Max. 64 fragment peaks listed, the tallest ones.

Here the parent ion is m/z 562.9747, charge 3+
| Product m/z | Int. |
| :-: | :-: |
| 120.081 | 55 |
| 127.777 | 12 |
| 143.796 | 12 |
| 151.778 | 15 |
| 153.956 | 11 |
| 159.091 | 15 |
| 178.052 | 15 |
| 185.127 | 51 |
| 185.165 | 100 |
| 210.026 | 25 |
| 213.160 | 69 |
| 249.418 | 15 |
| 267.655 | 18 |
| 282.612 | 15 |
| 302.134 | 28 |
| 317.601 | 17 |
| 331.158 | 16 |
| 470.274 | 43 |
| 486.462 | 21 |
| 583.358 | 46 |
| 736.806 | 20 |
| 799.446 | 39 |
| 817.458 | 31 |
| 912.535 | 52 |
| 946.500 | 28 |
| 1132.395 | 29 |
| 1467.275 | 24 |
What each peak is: y(1) 185.13, y(3) 470.27, y(4) 583.36, y(6) 817.46, y(7) 946.50, b(2) 213.16, y(6)-H2O 799.45, a(2) 185.17, int. VSD 302.13, F immonium 120.08, W immonium 159.09
Suggested sequence: VIVSDVQESFIWVR[Label:13C(6)15N(4)]
Estimated confidence: fairly high
Mods: a heavy SILAC label on R14
Chemical formula: C72[13C]6H121N15[15N]4O22
Error: +0.4 ppm
Bond coverage: 6 of 13
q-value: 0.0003
Protein's organism: Homo sapiens
Neutral mass: 1685.902 Da
Residues the ladder does not order: V1-I2, V3-Q7, S9-F10, W12-V13

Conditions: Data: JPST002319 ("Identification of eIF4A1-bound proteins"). Biological source: Homo sapiens. Experimental condition: strain: HEK293; material: cells; extract: streptavidin pulldown; silac mix: light naive cells vs heavy SBP-tagged eIF4A1-expressing cells. The proteins underwent trypsin digestion. Instrument | Q Exactive.